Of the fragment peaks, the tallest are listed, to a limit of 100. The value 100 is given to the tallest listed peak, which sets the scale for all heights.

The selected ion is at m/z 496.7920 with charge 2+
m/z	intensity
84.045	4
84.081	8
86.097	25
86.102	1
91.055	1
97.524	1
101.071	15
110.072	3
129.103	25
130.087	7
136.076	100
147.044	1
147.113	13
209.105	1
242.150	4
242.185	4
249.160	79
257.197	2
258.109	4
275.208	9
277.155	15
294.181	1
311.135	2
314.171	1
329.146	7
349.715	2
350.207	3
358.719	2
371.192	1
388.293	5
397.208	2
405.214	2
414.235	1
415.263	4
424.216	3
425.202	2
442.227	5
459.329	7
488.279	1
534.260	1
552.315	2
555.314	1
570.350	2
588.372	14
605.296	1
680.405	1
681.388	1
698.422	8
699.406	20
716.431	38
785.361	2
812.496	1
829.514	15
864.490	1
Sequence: YLQEALKK (confidence 0.99)
Modified residues: none
Calculated monoisotopic mass: 991.5702 Da
Mass error: -0.8 ppm
Matched intensity: 94%
Bonds covered: 7 of 7
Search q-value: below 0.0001
Precursor neutral mass: 991.569 Da
Labelled peaks: 147.113 y1; 275.208 y2; 388.293 y3; 459.329 y4; 588.372 y5; 716.431 y6; 358.719 y6++; 829.514 y7; 415.263 y7++; 277.155 b2; 405.214 b3; 534.260 b4; 605.296 b5; 129.103 y1-H2O; 130.087 y1-NH3; 257.197 y2-H2O; 698.422 y6-H2O; 699.406 y6-NH3; 349.715 y6-H2O++; 350.207 y6-NH3++; 812.496 y7-NH3; 249.160 a2; 488.279 precursor-NH3++; 242.150 int. LQ; 242.185 int. LK; 258.109 int. QE; 311.135 int. QEA-H2O; 314.171 int. EAL; 329.146 int. QEA; 371.192 int. LQE; 442.227 int. LQEA; 84.045 imm E-H2O; 84.081 imm K-NH3; 86.097 imm L/I; 101.071 imm Q; 136.076 imm Y

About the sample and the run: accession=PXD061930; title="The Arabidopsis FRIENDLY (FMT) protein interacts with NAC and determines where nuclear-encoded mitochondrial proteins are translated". The sample is from Arabidopsis thaliana. The sample: material: seedlings; time: 8 days growth, 6 h biotin labelling; medium: liquid medium; extract: streptavidin-purified biotinylated proteins, on-bead trypsin digest. The digestion used trypsin. These spectra were measured on Q Exactive Plus.